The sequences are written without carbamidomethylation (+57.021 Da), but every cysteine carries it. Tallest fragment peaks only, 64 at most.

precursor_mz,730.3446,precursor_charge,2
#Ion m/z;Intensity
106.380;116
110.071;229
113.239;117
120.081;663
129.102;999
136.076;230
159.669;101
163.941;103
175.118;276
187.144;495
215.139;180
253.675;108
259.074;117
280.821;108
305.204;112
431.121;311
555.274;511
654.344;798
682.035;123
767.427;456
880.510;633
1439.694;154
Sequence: EM(ox)DGMIIVWGHR
Estimated confidence: 90%
Elemental formula: C63H98N18O18S2
Calculated monoisotopic mass: 1458.6748 Da
Precursor error: -0.1 ppm
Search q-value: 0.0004
Source protein: Uncharacterized protein (NVIE_010650, A0A060HNZ6)
Species: Nitrososphaera viennensis
Measured neutral mass: 1458.675 Da
Stretches of unproven order: E1-M5, W9-H11
What each peak is:
H immonium	110.071
y1	175.118
b2-H2O	259.074
b4-H2O	431.121
y4	555.274
y5	654.344
y6	767.427
y7	880.510

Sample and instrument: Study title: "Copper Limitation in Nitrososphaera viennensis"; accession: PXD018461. The sample was taken from Nitrososphaera viennensis EN76. Experimental condition: strain: EN76; material: cells; treatment: copper limitation (TETA chelator); time: 13 days; extract: TRIzol protein extract. Proteins were cut into peptides with trypsin. Instrument used: Q Exactive Plus. The peak lists were processed by MaxQuant, which moves fragments of known charge to their 1+ m/z.